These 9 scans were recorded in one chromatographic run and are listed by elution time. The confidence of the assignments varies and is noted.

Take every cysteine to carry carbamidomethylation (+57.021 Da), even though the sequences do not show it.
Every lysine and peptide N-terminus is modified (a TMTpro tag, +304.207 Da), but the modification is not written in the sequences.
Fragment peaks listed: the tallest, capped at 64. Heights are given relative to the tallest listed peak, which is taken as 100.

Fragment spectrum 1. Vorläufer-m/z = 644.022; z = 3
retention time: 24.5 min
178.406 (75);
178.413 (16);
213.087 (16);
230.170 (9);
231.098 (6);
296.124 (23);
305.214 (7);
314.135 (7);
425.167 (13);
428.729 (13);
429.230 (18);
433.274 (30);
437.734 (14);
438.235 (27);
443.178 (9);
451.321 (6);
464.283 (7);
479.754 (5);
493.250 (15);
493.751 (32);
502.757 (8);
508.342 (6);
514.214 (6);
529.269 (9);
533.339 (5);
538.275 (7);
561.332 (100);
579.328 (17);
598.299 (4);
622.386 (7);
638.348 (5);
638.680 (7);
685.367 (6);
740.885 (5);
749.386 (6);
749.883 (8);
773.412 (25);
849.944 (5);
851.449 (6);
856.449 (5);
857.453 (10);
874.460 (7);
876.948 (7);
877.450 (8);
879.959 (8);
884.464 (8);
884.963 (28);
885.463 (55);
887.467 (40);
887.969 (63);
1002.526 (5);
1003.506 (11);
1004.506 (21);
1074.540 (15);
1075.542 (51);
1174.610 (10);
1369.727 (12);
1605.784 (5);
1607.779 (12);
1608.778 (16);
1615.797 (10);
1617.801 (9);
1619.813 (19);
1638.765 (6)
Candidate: none found

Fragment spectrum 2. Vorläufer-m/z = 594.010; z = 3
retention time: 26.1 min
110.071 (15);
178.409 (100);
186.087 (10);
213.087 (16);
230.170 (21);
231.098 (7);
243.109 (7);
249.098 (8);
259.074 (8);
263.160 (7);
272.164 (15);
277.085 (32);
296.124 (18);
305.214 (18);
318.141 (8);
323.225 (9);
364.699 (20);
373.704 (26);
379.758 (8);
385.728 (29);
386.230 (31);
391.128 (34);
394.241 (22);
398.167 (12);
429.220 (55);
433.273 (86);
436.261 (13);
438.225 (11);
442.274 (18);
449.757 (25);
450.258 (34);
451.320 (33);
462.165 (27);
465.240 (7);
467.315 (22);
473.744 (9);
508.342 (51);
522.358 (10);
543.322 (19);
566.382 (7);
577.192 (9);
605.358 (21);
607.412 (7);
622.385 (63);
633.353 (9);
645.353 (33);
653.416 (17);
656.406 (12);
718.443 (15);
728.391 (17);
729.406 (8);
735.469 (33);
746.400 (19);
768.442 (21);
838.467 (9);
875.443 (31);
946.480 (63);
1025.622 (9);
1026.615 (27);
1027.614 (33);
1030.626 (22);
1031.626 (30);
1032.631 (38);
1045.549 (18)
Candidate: QPDTEAVLNGK
Match probability: 99%
Matched intensity: 34%; Backbone bonds with an ion: 9 of 10; Protein match: Methylosome subunit pICln (CLNS1A, P54105); Residues: 20-30; Taxon: Homo sapiens; Specificity: one end was not made by the enzyme
Assignments:
433.273 b1
622.385 y3
946.480 b6
508.342 y2
735.469 y4
645.353 b3
451.320 y1
875.443 b5
605.358 y3-17
746.400 b4
305.214 intact tag
1045.549 b7
728.391 b4-18
718.443 y4-17

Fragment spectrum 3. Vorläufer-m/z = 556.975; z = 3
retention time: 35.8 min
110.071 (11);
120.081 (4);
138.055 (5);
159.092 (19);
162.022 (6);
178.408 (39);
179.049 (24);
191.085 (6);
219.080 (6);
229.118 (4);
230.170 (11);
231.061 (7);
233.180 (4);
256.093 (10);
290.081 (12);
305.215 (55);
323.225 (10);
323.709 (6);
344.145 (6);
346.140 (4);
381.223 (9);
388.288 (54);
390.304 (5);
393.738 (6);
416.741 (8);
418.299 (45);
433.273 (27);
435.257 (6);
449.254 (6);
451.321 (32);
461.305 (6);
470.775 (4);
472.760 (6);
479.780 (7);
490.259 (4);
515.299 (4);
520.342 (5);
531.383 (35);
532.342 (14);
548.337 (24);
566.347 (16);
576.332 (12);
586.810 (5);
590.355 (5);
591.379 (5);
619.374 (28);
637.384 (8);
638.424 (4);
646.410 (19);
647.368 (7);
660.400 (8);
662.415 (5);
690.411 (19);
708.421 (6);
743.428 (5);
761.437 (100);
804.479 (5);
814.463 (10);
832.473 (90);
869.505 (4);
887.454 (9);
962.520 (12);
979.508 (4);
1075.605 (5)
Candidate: no confident match

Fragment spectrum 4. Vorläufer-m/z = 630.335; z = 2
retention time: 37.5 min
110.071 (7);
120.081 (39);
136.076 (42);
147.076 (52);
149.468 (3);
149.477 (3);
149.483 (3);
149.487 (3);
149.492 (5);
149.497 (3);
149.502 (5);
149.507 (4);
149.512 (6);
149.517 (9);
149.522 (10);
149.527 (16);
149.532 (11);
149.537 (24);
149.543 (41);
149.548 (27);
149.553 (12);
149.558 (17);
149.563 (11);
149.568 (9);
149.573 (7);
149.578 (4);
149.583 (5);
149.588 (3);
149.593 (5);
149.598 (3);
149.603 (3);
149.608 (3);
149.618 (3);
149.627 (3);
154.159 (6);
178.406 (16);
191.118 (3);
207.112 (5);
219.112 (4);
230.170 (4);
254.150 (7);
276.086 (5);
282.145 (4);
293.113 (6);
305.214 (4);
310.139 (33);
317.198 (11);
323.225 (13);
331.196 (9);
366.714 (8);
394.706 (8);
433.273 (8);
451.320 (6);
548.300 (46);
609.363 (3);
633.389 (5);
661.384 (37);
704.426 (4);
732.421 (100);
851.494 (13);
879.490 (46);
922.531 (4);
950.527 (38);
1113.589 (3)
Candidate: QDIAFAYQ
Match probability: 99%
Matched intensity: 57%; Backbone bonds with an ion: 7 of 7; Protein match: Annexin A2 (ANXA2, P07355); Residues: 69-76; Taxon: Homo sapiens; Specificity: one end was not made by the enzyme
Assignments:
732.421 b4
147.076 y1
879.490 b5
548.300 b2
136.076 Imm-Y
120.081 Imm-F
950.527 b6
661.384 b3
310.139 y2
851.494 a5
433.273 b1
293.113 y2-17
633.389 a3
305.214 intact tag
219.112 int. AF
704.426 a4
922.531 a6
191.118 int. AF-28
1113.589 b7

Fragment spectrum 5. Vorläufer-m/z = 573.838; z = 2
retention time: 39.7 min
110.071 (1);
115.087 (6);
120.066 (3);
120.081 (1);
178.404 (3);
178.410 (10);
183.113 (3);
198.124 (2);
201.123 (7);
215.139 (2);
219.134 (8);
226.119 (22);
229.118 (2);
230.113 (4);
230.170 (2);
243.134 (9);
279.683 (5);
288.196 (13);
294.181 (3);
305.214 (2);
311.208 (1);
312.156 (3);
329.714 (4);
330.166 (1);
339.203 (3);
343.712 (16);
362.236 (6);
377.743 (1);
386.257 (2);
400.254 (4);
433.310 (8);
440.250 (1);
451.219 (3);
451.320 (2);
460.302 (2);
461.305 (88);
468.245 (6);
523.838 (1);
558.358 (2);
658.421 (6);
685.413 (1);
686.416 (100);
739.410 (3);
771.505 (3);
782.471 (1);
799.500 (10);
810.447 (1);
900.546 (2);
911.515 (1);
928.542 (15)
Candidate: GVPQIEVT
Match probability: 99%
Matched intensity: 76%; Backbone bonds with an ion: 7 of 7; Specificity: one end was not made by the enzyme
Assignments:
686.416 b4
461.305 b2
226.119 int. PQ
928.542 b6
799.500 b5
243.134 int. IE
433.310 a2
219.134 y2
201.123 y2-18
362.236 b1
468.245 int. PQIE
658.421 a4
339.203 int. PQI
120.066 y1
771.505 a5
215.139 int. IE-28
198.124 int. PQ-28
900.546 a6
558.358 b3
229.118 int. EV
305.214 intact tag
330.166 y3-18
782.471 b5-17
911.515 b6-17

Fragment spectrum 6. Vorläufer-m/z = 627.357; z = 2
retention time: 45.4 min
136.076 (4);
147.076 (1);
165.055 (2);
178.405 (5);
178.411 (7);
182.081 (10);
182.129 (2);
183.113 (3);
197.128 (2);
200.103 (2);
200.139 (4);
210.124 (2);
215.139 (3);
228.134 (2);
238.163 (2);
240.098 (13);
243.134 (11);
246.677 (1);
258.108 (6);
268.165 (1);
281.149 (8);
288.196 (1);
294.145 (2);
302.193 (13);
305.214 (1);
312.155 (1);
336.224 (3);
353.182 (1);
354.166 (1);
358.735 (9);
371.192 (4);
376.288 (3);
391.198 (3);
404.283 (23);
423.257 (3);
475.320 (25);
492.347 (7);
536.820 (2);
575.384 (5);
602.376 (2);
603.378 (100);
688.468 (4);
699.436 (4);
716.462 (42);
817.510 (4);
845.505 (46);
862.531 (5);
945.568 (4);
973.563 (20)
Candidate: VAQLEQVY
Match probability: 99%
Matched intensity: 82%; Backbone bonds with an ion: 7 of 7; Protein match: Small nuclear ribonucleoprotein Sm D3 (SNRPD3, P62318); Residues: 55-62; Taxon: Homo sapiens; Specificity: one end was not made by the enzyme
Assignments:
603.378 b3
845.505 b5
716.462 b4
475.320 b2
404.283 b1
973.563 b6
240.098 int. EQ-18
243.134 int. LE
182.081 y1
281.149 y2
258.108 int. EQ
575.384 a3
371.192 int. QLE
688.468 a4
945.568 a6
200.139 int. QV-28
817.510 a5
699.436 b4-17
136.076 Imm-Y
376.288 a1
391.198 y3-18
215.139 int. LE-28
200.103 int. AQ
228.134 int. QV
305.214 intact tag
353.182 int. QLE-18

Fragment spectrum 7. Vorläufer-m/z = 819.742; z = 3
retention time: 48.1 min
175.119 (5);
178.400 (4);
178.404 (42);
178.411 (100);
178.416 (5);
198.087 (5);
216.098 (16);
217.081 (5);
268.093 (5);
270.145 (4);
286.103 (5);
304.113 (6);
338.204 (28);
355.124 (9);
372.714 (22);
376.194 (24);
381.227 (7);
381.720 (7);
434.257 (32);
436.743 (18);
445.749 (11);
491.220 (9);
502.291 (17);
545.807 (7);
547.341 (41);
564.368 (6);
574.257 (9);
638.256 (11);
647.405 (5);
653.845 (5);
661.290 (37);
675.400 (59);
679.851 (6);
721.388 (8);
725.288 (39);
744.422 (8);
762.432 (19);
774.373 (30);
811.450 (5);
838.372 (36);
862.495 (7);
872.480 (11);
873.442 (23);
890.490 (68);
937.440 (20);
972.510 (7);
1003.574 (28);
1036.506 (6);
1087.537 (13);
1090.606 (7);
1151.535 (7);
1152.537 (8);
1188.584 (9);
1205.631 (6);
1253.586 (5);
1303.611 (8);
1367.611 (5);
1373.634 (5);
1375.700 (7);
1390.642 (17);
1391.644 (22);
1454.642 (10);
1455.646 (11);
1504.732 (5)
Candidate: ELQSQISDTS[Formyl]VVLSM[Oxidation]DNSR
Match probability: 90%
Matched intensity: 67%; Backbone bonds with an ion: 17 of 18
Assignments:
890.490 b5
675.400 b3
547.341 b2
725.288 y6
661.290 y6-64
838.372 y7
434.257 b1
774.373 y7-64
1003.574 b6
376.194 y3
873.442 y8-64
1391.644 y13-64 isotope
937.440 y8
762.432 b4
1390.642 y13-64
216.098 int. QS
1087.537 y10-64
872.480 b5-18
1455.646 y13 isotope
638.256 y5
1454.642 y13
1188.584 y11-64
491.220 y4
574.257 y5-64
744.422 b4-18
1152.537 y10 isotope
1303.611 y12-64
972.510 y9-64
862.495 a5
1090.606 b7
1151.535 y10
304.113 int. SDT
1205.631 b8
1036.506 y9
175.119 y1
286.103 int. SDT-18
217.081 int. DT
198.087 int. QS-18
647.405 a3
1367.611 y12

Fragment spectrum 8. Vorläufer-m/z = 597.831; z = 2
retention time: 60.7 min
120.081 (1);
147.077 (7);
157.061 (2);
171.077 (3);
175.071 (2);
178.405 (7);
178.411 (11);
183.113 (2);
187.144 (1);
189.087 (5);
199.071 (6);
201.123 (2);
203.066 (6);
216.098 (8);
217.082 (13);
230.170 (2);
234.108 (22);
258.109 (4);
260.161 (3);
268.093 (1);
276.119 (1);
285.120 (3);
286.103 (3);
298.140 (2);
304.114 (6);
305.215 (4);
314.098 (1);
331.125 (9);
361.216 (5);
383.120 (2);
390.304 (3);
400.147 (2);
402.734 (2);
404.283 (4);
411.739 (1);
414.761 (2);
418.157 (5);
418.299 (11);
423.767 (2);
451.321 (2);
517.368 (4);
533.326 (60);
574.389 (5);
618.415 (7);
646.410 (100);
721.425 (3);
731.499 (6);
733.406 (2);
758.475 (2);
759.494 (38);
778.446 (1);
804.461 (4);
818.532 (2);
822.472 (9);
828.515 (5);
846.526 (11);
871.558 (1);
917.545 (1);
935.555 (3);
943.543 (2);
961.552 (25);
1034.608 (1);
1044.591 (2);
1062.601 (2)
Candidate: LDLLSDTN
Match probability: 99%
Matched intensity: 75%; Backbone bonds with an ion: 7 of 7; Protein match: Eukaryotic translation initiation factor 3 subunit E (EIF3E, P60228); Residues: 42-49; Taxon: Homo sapiens; Specificity: one end was not made by the enzyme
Assignments:
646.410 b3
533.326 b2
759.494 b4
961.552 b6
234.108 y2
217.082 y2-17
846.526 b5
418.299 b1
331.125 y3-18
216.098 y2-18
618.415 a3
203.066 int. SD
731.499 a4
304.114 int. SDT
418.157 y4-18
828.515 b5-18
305.215 intact tag
286.103 int. SDT-18
390.304 a1
943.543 b6-18
175.071 int. SD-28
818.532 a5
183.113 int. LS-18
1062.601 b7
201.123 int. LS
1044.591 b7-18
1034.608 a7

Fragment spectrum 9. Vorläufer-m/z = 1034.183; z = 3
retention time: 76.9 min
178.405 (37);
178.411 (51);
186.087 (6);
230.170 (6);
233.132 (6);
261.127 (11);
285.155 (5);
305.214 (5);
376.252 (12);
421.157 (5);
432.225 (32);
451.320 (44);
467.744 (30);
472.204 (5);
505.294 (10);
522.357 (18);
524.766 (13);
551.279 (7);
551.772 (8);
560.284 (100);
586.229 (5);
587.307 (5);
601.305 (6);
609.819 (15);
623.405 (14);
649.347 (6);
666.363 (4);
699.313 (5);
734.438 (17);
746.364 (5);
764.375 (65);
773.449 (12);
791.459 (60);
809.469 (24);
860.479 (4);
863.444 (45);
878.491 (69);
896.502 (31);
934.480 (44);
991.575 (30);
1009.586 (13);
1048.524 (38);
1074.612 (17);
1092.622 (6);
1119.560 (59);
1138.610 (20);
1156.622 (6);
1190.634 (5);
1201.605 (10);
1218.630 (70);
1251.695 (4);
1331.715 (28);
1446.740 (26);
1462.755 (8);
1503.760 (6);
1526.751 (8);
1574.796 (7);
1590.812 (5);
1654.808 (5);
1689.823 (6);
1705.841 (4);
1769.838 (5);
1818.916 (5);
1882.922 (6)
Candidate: none found

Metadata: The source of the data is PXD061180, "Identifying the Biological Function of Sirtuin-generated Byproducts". Organism of origin: Homo sapiens. Conditions of this sample: strain: HCT116; material: cell lysate; extract: soluble fraction after 48-58 °C heat gradient; multiplexed treatments: water control, O-acetyl-ADP-ribose, ADP-ribose, nicotinamide, NAD, AMP (1 mM each). The peptides result from digestion with trypsin. The instrument in this experiment was Orbitrap Fusion Lumos; ions were fragmented by HCD.